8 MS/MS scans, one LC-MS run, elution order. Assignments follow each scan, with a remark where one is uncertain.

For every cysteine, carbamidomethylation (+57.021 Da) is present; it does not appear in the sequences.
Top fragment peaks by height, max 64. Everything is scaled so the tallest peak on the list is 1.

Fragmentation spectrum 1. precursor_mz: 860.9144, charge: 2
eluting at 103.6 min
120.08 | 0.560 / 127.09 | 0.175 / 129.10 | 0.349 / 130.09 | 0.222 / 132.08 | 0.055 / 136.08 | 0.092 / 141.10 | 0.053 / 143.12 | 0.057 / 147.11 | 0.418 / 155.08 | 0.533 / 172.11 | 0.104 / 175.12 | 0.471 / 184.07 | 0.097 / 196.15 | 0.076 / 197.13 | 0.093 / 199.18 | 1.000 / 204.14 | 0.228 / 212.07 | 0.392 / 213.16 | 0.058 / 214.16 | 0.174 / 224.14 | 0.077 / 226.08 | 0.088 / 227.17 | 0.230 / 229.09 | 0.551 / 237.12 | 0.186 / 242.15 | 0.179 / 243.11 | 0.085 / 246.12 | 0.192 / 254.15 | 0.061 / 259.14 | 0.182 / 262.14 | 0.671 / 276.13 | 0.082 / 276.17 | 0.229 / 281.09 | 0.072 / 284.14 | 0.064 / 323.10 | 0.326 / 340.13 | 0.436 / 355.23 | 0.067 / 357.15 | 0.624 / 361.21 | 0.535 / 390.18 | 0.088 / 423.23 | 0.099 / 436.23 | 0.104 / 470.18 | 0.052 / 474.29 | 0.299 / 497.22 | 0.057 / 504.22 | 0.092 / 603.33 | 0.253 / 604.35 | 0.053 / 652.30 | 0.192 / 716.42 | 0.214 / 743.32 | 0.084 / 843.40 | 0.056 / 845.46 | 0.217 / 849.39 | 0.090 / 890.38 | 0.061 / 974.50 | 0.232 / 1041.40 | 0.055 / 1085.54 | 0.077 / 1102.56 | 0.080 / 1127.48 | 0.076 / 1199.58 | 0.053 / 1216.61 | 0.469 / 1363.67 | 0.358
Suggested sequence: NNQFNQEELEIVDK via the M+1 peak - near certain
Calculated mass: 1718.8111 Da; Backbone bonds with an ion: 12 of 13; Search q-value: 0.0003; Protein: TNF alpha induced protein 8 like 3 (TNFAIP8L3, A0A674HKM8); Position in protein: 187-200; Order not fixed by the main ion series: none
Labelled peaks:
m/z 262.14: y2
m/z 357.15: b3
m/z 120.08: imm F
m/z 229.09: b2
m/z 361.21: y3
m/z 1216.61: y10
m/z 340.13: b3-NH3
m/z 147.11: y1
m/z 212.07: b2-NH3
m/z 1363.67: y11
m/z 129.10: y1-H2O
m/z 474.29: y4
m/z 603.33: y5
m/z 974.50: y8
m/z 130.09: y1-NH3
m/z 845.46: y7
m/z 716.42: y6
m/z 423.23: y7 2+
m/z 504.22: b4
m/z 390.18: int. NQF
m/z 243.11: int. NQ
m/z 276.13: int. QF
m/z 1102.56: y9
m/z 1085.54: y9-NH3
m/z 213.16: int. IV
m/z 1199.58: y10-NH3

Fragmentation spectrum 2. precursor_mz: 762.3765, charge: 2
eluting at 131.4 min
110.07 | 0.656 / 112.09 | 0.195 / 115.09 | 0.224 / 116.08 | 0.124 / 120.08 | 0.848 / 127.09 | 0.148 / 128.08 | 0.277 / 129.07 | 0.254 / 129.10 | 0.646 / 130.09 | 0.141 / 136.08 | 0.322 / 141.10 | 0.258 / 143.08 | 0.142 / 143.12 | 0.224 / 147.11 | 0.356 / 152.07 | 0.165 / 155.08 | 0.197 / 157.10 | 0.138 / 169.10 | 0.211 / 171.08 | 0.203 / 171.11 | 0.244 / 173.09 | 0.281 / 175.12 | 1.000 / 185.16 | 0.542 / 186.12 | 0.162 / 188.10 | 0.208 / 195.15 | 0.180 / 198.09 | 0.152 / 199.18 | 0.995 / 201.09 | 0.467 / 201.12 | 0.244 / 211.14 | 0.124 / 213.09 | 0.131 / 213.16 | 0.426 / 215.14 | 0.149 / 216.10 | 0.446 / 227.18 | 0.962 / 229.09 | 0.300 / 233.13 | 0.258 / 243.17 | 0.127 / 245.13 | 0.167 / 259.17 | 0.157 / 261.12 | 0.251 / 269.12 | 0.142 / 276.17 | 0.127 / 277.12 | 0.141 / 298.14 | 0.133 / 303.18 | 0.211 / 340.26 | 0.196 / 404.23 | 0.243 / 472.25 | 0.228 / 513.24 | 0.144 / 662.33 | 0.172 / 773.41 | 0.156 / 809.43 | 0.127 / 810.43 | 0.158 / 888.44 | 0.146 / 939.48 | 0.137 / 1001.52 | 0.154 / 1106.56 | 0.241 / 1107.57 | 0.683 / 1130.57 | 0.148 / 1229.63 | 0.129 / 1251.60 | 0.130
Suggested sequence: AEAGSPAEFSIWTR via the M+2 peak - toss-up
Labelled peaks:
m/z 175.12: y1
m/z 120.08: imm F
m/z 1107.57: y9 isotope
m/z 201.09: b2
m/z 173.09: a2
m/z 1106.56: y9
m/z 112.09: imm R-NH3
m/z 810.43: y6 isotope
m/z 809.43: y6
m/z 276.17: y2

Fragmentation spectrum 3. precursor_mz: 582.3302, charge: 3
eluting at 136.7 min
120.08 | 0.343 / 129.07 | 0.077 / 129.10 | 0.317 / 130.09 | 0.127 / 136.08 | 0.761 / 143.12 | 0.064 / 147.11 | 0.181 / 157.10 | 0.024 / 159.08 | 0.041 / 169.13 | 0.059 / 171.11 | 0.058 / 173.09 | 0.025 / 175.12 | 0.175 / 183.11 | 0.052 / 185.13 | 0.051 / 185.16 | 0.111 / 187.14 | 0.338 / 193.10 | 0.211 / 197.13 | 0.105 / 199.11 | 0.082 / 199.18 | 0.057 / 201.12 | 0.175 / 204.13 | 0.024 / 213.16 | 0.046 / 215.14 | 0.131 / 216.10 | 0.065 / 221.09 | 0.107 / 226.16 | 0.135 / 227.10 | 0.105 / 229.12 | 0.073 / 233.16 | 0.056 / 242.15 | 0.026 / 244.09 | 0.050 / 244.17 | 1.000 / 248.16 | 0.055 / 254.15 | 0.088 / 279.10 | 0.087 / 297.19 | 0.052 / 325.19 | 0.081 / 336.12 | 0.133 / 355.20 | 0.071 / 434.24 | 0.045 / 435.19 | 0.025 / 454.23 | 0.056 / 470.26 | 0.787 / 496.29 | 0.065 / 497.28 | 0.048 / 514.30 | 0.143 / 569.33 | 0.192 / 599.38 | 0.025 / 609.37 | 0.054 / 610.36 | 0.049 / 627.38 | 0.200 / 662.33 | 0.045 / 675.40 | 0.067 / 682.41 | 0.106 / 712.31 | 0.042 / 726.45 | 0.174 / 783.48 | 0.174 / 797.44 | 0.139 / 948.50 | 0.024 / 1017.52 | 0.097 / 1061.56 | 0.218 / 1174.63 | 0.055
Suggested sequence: KGINTLVGYDLVPEPK via the M+2 peak - near certain
Calculated mass: 1741.9614 Da; Backbone bonds with an ion: 10 of 15; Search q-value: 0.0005; Order not fixed by the main ion series: K1-T5, P13-E14
Labelled peaks:
m/z 244.17: y2
m/z 470.26: y4
m/z 136.08: imm Y
m/z 187.14: int. TL-CO
m/z 129.10: y1-H2O
m/z 1061.56: b10
m/z 193.10: int. GY-CO
m/z 627.38: b6
m/z 569.33: y5
m/z 147.11: y1
m/z 201.12: int. DL-CO
m/z 783.48: b8
m/z 726.45: b7
m/z 514.30: b5
m/z 797.44: y7
m/z 226.16: y2-H2O
m/z 336.12: int. GYD
m/z 215.14: int. TL
m/z 130.09: y1-NH3
m/z 185.16: int. LV-CO
m/z 221.09: int. GY
m/z 682.41: y6
m/z 227.10: int. PE
m/z 197.13: int. VP
m/z 1017.52: y9
m/z 279.10: int. YD
m/z 199.11: int. PE-CO
m/z 229.12: int. DL
m/z 355.20: y3-H2O
m/z 216.10: int. NT
m/z 496.29: b5-H2O
m/z 143.12: int. GI-CO
m/z 169.13: int. VP-CO
m/z 171.11: int. GI
m/z 1174.63: b11
m/z 609.37: b6-H2O
m/z 610.36: b6-NH3
m/z 213.16: int. LV
m/z 435.19: int. VGYD
m/z 157.10: int. VG

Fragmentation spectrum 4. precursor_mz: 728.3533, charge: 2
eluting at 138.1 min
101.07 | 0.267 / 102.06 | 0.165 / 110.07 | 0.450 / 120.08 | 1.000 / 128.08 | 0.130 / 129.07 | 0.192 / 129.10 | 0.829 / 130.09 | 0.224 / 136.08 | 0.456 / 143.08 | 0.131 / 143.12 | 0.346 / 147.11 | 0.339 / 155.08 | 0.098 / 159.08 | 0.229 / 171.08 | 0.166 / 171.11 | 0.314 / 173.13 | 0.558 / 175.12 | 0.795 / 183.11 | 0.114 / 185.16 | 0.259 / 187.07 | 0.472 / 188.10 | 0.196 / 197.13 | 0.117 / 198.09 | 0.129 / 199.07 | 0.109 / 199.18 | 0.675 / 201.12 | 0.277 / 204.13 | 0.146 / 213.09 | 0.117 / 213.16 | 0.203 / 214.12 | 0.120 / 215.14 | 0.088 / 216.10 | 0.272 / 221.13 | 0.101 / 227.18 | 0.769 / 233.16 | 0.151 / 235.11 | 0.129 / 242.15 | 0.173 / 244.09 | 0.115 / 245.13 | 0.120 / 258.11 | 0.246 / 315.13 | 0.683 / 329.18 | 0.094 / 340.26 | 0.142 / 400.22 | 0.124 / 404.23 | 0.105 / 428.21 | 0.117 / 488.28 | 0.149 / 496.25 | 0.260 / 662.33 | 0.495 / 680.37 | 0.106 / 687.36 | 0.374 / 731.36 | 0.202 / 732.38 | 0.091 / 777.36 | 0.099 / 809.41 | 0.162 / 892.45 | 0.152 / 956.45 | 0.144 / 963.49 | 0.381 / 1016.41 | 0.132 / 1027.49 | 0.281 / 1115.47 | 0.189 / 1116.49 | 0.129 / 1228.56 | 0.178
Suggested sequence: DAAGIAM(ox)EAISYAR via the M+1 peak - near certain
Calculated mass: 1453.6871 Da; Backbone bonds with an ion: 9 of 13; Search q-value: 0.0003; Protein: SRP receptor subunit alpha (SRPRA, H0YRD2); Position in protein: 527-540; Order not fixed by the main ion series: D1-A2, A9-I10, S11-A13
Labelled peaks:
m/z 175.12: y1
m/z 315.13: b4
m/z 187.07: b2
m/z 136.08: imm Y
m/z 963.49: y9-CH4SO
m/z 1027.49: y9
m/z 496.25: y4
m/z 258.11: b3
m/z 159.08: a2
m/z 242.15: int. AGI
m/z 102.06: imm E
m/z 809.41: y7
m/z 892.45: y8-CH4SO
m/z 956.45: y8
m/z 400.22: a5
m/z 428.21: b5
m/z 680.37: y6

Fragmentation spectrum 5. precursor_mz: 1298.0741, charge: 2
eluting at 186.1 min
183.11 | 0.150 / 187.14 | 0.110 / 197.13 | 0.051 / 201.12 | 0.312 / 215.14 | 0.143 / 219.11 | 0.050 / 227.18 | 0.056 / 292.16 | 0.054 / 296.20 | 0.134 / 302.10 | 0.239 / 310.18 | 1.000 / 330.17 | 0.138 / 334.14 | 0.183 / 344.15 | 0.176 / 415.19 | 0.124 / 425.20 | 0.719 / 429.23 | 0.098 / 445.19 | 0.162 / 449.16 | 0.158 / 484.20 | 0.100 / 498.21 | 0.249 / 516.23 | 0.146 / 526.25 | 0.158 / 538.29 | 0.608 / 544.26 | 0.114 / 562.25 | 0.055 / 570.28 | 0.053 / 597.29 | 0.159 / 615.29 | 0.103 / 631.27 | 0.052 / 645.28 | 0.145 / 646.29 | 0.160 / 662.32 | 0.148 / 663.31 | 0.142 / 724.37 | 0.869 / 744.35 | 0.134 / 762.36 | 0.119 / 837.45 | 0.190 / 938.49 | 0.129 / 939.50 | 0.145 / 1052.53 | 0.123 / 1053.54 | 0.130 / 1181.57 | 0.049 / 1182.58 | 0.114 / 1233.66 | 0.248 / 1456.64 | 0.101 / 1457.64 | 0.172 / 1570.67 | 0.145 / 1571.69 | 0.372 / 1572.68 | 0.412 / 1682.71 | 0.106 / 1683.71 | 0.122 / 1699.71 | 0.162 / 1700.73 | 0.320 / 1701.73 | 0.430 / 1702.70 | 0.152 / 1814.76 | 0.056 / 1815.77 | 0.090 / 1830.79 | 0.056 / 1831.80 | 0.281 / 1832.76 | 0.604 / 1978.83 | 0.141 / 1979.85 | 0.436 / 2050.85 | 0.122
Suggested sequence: VTLDDAFMENCDENTLWLDYK via the M+3 peak - near certain
Calculated mass: 2591.1196 Da; Backbone bonds with an ion: 16 of 20; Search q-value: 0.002; Protein: Pyruvate kinase (PKM, A0A674HRJ9); Position in protein: 186-206; Order not fixed by the main ion series: V1-T2, L3-D4, C11-D12, Y20-K21
Labelled peaks:
m/z 310.18: y2
m/z 724.37: y5
m/z 425.20: y3
m/z 538.29: y4
m/z 1701.73: y13 2nd isotope
m/z 1700.73: y13 isotope
m/z 201.12: b2
m/z 1831.80: y14 isotope
m/z 302.10: int. DDA
m/z 837.45: y6
m/z 334.14: int. DAF
m/z 344.15: int. LDD
m/z 1457.64: y11 isotope
m/z 1699.71: y13
m/z 445.19: int. TLDD
m/z 597.29: b6-H2O
m/z 449.16: int. DDAF
m/z 526.25: b5-H2O
m/z 183.11: b2-H2O
m/z 939.50: y7 isotope
m/z 1570.67: y12
m/z 215.14: int. TL
m/z 330.17: int. TLD
m/z 744.35: b7-H2O
m/z 296.20: b3-H2O
m/z 1053.54: y8 isotope
m/z 938.49: y7
m/z 1052.53: y8
m/z 1683.71: y13-NH3 isotope
m/z 762.36: b7
m/z 1182.58: y9 isotope
m/z 544.26: b5
m/z 187.14: int. TL-CO
m/z 1682.71: y13-NH3
m/z 615.29: b6
m/z 1456.64: y11
m/z 429.23: b4
m/z 1830.79: y14
m/z 292.16: y2-H2O
m/z 197.13: int. TL-H2O
m/z 219.11: int. AF
m/z 1181.57: y9

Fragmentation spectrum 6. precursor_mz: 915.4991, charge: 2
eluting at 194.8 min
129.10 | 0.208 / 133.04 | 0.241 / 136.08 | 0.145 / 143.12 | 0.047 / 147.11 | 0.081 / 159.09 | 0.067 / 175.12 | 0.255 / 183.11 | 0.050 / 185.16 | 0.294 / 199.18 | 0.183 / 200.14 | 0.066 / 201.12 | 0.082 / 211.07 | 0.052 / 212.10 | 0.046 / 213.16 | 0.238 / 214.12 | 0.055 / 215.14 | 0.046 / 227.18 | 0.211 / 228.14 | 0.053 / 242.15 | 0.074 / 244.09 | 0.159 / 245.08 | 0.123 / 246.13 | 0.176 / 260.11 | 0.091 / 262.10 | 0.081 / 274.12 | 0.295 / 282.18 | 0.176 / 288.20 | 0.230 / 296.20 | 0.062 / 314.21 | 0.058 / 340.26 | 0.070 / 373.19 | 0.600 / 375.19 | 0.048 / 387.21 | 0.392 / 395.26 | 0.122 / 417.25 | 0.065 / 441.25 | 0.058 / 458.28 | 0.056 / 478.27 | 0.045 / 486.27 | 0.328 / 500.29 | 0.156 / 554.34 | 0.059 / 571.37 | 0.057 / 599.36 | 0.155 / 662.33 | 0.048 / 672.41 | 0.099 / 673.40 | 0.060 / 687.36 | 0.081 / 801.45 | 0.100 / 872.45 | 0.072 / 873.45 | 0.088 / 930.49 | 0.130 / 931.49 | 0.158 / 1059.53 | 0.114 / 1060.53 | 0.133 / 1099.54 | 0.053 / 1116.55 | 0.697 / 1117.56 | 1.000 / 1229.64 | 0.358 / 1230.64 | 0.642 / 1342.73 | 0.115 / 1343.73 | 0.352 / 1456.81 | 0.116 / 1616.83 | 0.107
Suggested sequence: IVCLLLGEEEALAEIR via the M+2 peak - near certain
Calculated mass: 1826.9812 Da; Backbone bonds with an ion: 12 of 15; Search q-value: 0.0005; Order not fixed by the main ion series: I1-V2, A11-A13
Labelled peaks:
m/z 1117.56: y10 isotope
m/z 1116.55: y10
m/z 1230.64: y11 isotope
m/z 373.19: b3
m/z 387.21: int. CLL
m/z 1229.64: y11
m/z 1343.73: y12 isotope
m/z 486.27: b4
m/z 185.16: a2
m/z 175.12: y1
m/z 133.04: imm C(cam)
m/z 213.16: b2
m/z 288.20: y2
m/z 931.49: y8 isotope
m/z 500.29: int. CLLL
m/z 599.36: b5
m/z 1060.53: y9 isotope
m/z 930.49: y8
m/z 1342.73: y12
m/z 1059.53: y9
m/z 801.45: y7
m/z 672.41: y6
m/z 340.26: int. LLL
m/z 417.25: y3
m/z 458.28: a4

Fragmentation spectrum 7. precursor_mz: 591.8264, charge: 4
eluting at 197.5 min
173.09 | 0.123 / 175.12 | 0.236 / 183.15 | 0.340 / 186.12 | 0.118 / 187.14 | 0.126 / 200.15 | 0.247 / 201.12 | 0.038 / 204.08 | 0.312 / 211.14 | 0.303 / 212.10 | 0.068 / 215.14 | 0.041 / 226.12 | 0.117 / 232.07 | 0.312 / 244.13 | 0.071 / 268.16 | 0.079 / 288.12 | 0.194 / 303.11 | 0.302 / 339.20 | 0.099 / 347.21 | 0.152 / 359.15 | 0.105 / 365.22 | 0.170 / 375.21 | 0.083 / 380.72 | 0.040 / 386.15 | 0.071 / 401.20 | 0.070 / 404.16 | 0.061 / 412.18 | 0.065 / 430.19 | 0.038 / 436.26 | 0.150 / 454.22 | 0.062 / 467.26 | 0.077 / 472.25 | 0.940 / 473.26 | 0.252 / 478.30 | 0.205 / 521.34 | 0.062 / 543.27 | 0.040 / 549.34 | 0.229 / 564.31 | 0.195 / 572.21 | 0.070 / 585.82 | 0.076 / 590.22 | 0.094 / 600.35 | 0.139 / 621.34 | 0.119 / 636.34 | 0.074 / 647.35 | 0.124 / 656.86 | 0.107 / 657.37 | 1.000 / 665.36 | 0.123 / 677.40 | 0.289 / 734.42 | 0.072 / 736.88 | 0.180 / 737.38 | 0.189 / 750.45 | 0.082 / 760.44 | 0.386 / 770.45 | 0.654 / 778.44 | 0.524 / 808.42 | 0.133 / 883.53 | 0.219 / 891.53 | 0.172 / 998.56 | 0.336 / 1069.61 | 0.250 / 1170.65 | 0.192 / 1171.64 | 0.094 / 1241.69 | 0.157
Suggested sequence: LPPGLAQTLCAATADILGKPAER via the M+1 peak - near certain
Calculated mass: 2362.2679 Da; Backbone bonds with an ion: 18 of 22; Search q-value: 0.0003; Order not fixed by the main ion series: L1-P2, P3-G4, P20-E22
Labelled peaks:
m/z 657.37: y6
m/z 472.25: y4
m/z 770.45: y7
m/z 778.44: b8
m/z 760.44: b8-H2O
m/z 183.15: a2
m/z 998.56: y9
m/z 204.08: int. CA-CO
m/z 232.07: int. CA
m/z 211.14: b2
m/z 303.11: int. CAA
m/z 677.40: b7
m/z 1069.61: y10
m/z 175.12: y1
m/z 549.34: b6
m/z 883.53: y8
m/z 478.30: b5
m/z 564.31: int. PPGLAQ
m/z 288.12: int. TAD
m/z 1170.65: y11
m/z 737.38: y14 2+ isotope
m/z 736.88: y14 2+
m/z 891.53: b9
m/z 365.22: b4
m/z 1241.69: y12
m/z 347.21: b4-H2O
m/z 436.26: int. PPGLA
m/z 600.35: y5
m/z 187.14: int. TL-CO
m/z 173.09: int. AT
m/z 621.34: y12 2+
m/z 186.12: int. GK
m/z 226.12: int. AAT-H2O
m/z 656.86: y13 2+
m/z 359.15: int. ATAD
m/z 339.20: int. PGLA
m/z 750.45: a8
m/z 268.16: int. PGL
m/z 467.26: int. PGLAQ
m/z 585.82: y11 2+
m/z 244.13: int. AAT
m/z 401.20: int. TADI
m/z 521.34: a6
m/z 404.16: int. CAAT
m/z 215.14: int. TL

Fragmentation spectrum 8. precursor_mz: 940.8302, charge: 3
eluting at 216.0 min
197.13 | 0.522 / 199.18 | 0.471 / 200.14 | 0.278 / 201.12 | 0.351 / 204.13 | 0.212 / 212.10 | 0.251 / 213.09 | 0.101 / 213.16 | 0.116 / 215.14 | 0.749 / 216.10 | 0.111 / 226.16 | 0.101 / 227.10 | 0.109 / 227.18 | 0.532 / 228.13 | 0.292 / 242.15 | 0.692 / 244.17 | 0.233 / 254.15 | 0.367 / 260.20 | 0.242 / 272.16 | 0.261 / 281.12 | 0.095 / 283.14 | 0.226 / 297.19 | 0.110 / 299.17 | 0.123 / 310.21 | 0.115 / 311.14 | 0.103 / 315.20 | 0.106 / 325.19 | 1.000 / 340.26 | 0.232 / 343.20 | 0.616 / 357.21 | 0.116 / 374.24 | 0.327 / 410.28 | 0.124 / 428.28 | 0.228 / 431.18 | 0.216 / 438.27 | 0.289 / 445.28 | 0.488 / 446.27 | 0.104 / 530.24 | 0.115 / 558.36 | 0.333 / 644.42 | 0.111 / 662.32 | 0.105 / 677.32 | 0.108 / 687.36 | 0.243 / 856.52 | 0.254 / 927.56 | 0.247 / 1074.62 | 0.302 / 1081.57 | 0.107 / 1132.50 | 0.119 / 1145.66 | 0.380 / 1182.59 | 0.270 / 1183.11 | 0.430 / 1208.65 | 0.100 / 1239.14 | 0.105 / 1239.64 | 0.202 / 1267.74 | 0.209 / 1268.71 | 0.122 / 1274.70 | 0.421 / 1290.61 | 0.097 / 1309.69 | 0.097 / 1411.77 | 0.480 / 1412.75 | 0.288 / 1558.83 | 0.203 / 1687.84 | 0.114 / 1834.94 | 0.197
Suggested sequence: AGLTLSDIDVFEFHEAFAGQILANLK via the M+1 peak - near certain
Calculated mass: 2818.4541 Da; Backbone bonds with an ion: 16 of 25; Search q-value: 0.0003; Order not fixed by the main ion series: A1-L3, S6-D7, I8-V10, F11-E12, G19-I21, L25-K26
Labelled peaks:
m/z 325.19: b4-H2O
m/z 215.14: int. LT
m/z 242.15: b3
m/z 343.20: b4
m/z 227.18: int. IL
m/z 197.13: int. LT-H2O
m/z 445.28: y4
m/z 1411.77: y13
m/z 199.18: int. IL-CO
m/z 1274.70: y12
m/z 1145.66: y11
m/z 254.15: int. GLT-H2O
m/z 201.12: int. LS
m/z 558.36: y5
m/z 374.24: y3
m/z 1074.62: y10
m/z 228.13: int. NL
m/z 438.27: b5-H2O
m/z 200.14: int. NL-CO
m/z 1182.59: y21 2+
m/z 272.16: int. GLT
m/z 856.52: y8
m/z 927.56: y9
m/z 260.20: y2
m/z 431.18: int. SDID
m/z 1558.83: y14
m/z 1239.64: y22 2+ isotope
m/z 1834.94: y16
m/z 299.17: int. GQI
m/z 357.21: y3-NH3
m/z 1081.57: y19 2+
m/z 315.20: a4
m/z 1239.14: y22 2+

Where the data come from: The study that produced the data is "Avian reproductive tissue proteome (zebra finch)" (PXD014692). This one is from Taeniopygia guttata. The study characterises the germline-restricted chromosome (GRC) of the zebra finch and tests whether GRC-linked gene paralogs are translated. Testes from seven males and ovaries from two females were analysed by gel-fractionated shotgun proteomics, searching for peptides specific to GRC-linked versus autosomal paralogs. Digested with trypsin. MS2 spectra: HCD, acquired on Q Exactive.